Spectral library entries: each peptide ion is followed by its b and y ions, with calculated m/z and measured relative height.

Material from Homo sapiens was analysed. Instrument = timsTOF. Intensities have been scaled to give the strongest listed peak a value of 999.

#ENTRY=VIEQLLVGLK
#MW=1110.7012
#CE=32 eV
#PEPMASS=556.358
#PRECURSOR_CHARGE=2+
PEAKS
213.160 194 b2
260.197 424 y2
317.218 755 y3
342.202 417 b3
416.287 805 y4
470.261 496 b4
529.371 791 y5
583.345 639 b5
642.455 216 y6
696.429 374 b6
770.513 798 y7
899.556 999 y8
1012.640 633 y9

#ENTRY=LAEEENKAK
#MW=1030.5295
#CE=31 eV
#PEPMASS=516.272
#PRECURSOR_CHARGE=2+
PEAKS
314.171 575 b3
346.245 999 y3
572.256 300 b5
589.330 466 y5
718.373 891 y6
814.394 358 b7
847.416 250 y7
918.453 724 y8

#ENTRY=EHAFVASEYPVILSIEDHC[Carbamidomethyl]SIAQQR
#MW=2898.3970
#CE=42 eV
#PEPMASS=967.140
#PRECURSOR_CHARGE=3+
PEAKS
267.109 999 b2
338.146 416 b3
436.201 166 b8++
485.214 301 b4
566.259 615 b10++
584.283 448 b5
702.389 442 y6
722.336 461 y12++
778.878 429 y13++
862.420 256 y7
933.481 371 y16++
999.479 314 y8
1015.012 813 y17++
1123.050 493 y19++
1158.568 243 y20++
1208.102 327 y21++
1356.632 397 y11
1556.749 359 y13

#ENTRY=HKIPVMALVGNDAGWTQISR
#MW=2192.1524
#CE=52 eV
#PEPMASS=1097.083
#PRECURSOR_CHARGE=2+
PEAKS
379.245 999 b3
503.294 917 y4
575.366 275 b5
777.444 715 b7
890.528 495 b8
989.596 101 b9
1204.571 211 y11

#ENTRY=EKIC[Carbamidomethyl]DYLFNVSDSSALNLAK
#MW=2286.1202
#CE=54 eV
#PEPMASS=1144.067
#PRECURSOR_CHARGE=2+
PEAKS
445.277 999 y4
531.260 287 b4
716.430 123 y7
803.462 862 y8
918.489 698 y9
1005.521 575 y10
1069.502 329 b8
1104.589 876 y11
1183.545 465 b9
1282.614 876 b10
1478.785 260 y14

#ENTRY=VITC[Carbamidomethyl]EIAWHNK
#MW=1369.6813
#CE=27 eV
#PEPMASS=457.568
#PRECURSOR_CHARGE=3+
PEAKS
213.160 759 b2
314.207 759 b3
398.215 864 y3
529.248 593 y8++
584.294 458 y4
603.281 739 b5
655.331 916 y5
768.415 999 y6
787.402 94 b7
897.458 427 y7
1057.488 843 y8
1158.536 270 y9

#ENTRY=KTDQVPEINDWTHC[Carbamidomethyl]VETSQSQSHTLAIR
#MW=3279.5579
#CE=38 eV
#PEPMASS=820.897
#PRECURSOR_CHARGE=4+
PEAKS
345.177 341 b3
359.240 566 y3
472.324 312 y4
473.235 387 b4
570.780 647 b10++
570.810 883 y10++
572.304 566 b5
573.372 289 y5
614.326 110 y11++
710.431 999 y6
714.344 52 b12++
782.873 468 b13++
797.463 208 y7
858.920 606 y15++
862.888 485 b14++
925.521 196 y8
927.450 866 y16++
977.974 364 y17++
1012.553 254 y9
1128.527 254 y19++
1135.013 387 b19++
1140.553 335 b10
1178.529 260 b20++
1355.138 416 y23++

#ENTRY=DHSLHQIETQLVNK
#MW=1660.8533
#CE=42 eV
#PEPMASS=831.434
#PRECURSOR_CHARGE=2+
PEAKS
261.156 470 y2
453.209 833 b4
590.268 529 b5
601.367 999 y5
718.327 519 b6
831.411 88 b7
831.457 920 y7
944.541 421 y8
1072.600 617 y9
1189.560 88 b10
1209.659 382 y10
1322.743 421 y11

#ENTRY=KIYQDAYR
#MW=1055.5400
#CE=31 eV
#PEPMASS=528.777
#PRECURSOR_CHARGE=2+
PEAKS
405.250 468 b3
409.219 374 y3
524.246 679 y4
533.308 285 b4
648.335 330 b5
652.305 551 y5
815.368 999 y6
928.452 586 y7

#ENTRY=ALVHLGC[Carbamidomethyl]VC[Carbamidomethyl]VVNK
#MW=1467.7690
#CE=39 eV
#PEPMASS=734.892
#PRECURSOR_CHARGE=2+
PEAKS
261.156 611 y2
360.224 814 y3
421.256 999 b4
459.293 231 y4
534.340 435 b5
591.361 379 b6
619.323 611 y5
751.392 231 b7
850.460 259 b8
878.422 574 y7
935.444 518 y8
1010.491 564 b9
1048.528 694 y9
1109.559 638 b10
1185.587 166 y10
1208.628 185 b11

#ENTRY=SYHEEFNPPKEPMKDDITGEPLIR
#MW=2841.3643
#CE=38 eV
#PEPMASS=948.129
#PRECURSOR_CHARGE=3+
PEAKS
388.162 608 b3
498.340 441 y4
517.204 333 b4
628.846 450 y11++
646.247 408 b5
684.404 658 y6
742.893 891 y13++
785.452 241 y7
793.315 233 b6
793.851 566 b13++
857.898 633 b14++
898.536 450 y8
907.358 666 b7
915.412 566 b15++
919.988 758 y16++
968.514 649 y17++
972.925 416 b16++
1004.411 541 b8
1013.563 475 y9
1029.467 799 b17++
1079.991 408 b18++
1099.070 649 y19++
1128.589 283 y10
1163.591 433 y20++
1228.112 508 y21++
1256.684 500 y11
1358.601 999 b11

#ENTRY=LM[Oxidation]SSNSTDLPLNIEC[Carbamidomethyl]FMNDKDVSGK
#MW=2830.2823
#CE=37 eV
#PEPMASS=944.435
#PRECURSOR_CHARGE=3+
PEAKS
261.127 319 b2
291.166 86 y3
435.191 999 b4
549.234 388 b5
636.266 758 b6
737.313 379 b7
748.384 568 y7
852.340 388 b8
933.940 680 y16++
990.482 732 y17++
993.467 319 y9
1047.995 568 y18++
1098.519 879 y19++
1199.057 379 y21++
1286.089 422 y23++

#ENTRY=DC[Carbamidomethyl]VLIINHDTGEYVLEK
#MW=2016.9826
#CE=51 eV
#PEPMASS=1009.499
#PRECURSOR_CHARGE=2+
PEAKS
276.065 887 b2
276.155 877 y2
375.133 999 b3
389.239 112 y3
488.217 510 b4
488.308 469 y4
601.301 968 b5
651.371 92 y5
780.414 601 y6
837.435 377 y7
938.483 489 y8
1053.510 612 y9
1080.514 367 b9
1181.562 438 b10
1190.569 683 y10
1304.612 224 y11
1367.626 581 b12
1417.696 795 y12
1530.689 224 b13

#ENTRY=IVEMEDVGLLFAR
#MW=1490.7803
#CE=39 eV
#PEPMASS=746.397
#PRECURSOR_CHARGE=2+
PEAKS
213.160 480 b2
246.156 474 y2
342.202 544 b3
393.224 378 y3
473.243 391 b4
506.309 570 y4
602.285 340 b5
619.393 327 y5
676.414 999 y6
717.312 435 b6
775.482 538 y7
873.402 288 b8
890.509 301 y8
1019.552 359 y9
1150.593 320 y10
1279.635 230 y11
1378.703 173 y12